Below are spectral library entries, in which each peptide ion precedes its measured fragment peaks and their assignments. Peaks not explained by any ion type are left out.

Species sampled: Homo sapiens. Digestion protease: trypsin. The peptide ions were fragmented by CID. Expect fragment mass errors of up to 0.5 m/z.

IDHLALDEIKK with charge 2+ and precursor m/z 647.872
366.21   12.0 [b3]
388.22   27.0 [y3]
479.23   8.7 [b4]
499.30   8.6 [y4-H2O]
517.50   25.0 [y4]
534.07   61.0 [y9 2+]
550.38   12.5 [b5]
638.86   100.0 [precursor-H2O 2+]
745.36   12.9 [y6]
778.52   9.6 [b7]
816.45   26.6 [y7]
817.42   9.0 [y7 M+1]
907.48   8.7 [b8]
929.58   14.4 [y8]
1020.61   8.8 [b9]
1148.56   9.9 [b10]
ID confidence: very high

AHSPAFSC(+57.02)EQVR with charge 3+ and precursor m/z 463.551
175.19   20.6 [y1]
201.68   2.6 [y3 2+]
209.22   10.1 [b2]
266.23   3.5 [y4 2+]
274.23   19.6 [y2]
296.21   3.4 [b3]
306.31   20.7 [b6 2+]
340.86   30.2 [b7-H2O 2+]
346.32   45.6 [y5 2+]
349.83   54.6 [b7 2+]
380.91   14.6 [y6-H2O 2+]
389.91   100.0 [y6 2+]
402.28   39.5 [y3]
403.23   5.6 [y3 M+1]
420.88   32.4 [b8-H2O 2+]
429.88   52.9 [b8 2+]
454.43   11.2 [y7-H2O 2+]
457.70   61.9 [precursor-H2O 3+]
485.42   11.1 [b9-H2O 2+]
494.38   34.9 [b9 2+]
514.25   2.7 [y4-NH3]
531.37   75.5 [y4]
532.32   13.5 [y4 M+1]
558.47   35.2 [b10 2+]
581.98   37.7 [y10-H2O 2+]
598.95   17.5 [b11-H2O 2+]
607.98   74.8 [b11 2+]
611.33   50.4 [b6]
612.34   12.5 [b6 M+1]
680.35   5.9 [b7-H2O]
681.28   1.9 [b7-H2O M+1]
691.36   52.7 [y5]
692.35   13.4 [y5 M+1]
698.36   17.2 [b7]
699.37   5.2 [b7 M+1]
760.37   4.8 [y6-H2O]
761.36   2.1 [y6-H2O M+1]
778.39   25.6 [y6]
779.39   7.0 [y6 M+1]
858.37   4.3 [b8]
859.39   1.6 [b8 M+1]
ID confidence: very high

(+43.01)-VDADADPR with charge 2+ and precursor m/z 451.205
143.11   6.3 [b1]
175.17   10.1 [y1]
258.11   7.0 [b2]
272.17   22.6 [y2]
329.16   11.1 [b3]
369.26   27.1 [y3-H2O]
387.18   9.7 [y3]
442.40   100.0 [precursor-H2O 2+]
444.23   9.5 [b4]
458.21   6.8 [y4]
515.24   9.4 [b5]
516.21   2.4 [b5 M+1]
573.28   18.5 [y5]
574.28   2.7 [y5 M+1]
630.25   6.7 [b6]
644.33   10.0 [y6]
759.30   19.7 [y7]
760.36   4.2 [y7 M+1]
ID confidence: high

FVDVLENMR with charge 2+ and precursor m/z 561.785
175.14   4.4 [y1]
219.14   21.8 [a2]
247.20   19.2 [b2]
362.18   21.2 [b3]
420.26   14.9 [y3]
433.23   18.3 [a4]
461.20   25.4 [b4]
462.10   5.0 [b4 M+1]
549.37   59.1 [y4]
550.28   24.1 [y4 M+1]
553.02   74.8 [precursor-H2O 2+]
574.34   15.0 [b5]
645.30   4.8 [y5-NH3]
662.38   61.3 [y5]
663.39   20.5 [y5 M+1]
703.34   9.5 [b6]
761.41   17.8 [y6]
876.41   100.0 [y7]
877.43   25.9 [y7 M+1]
931.46   4.2 [b8-NH3]
948.49   4.1 [b8]
ID confidence: very high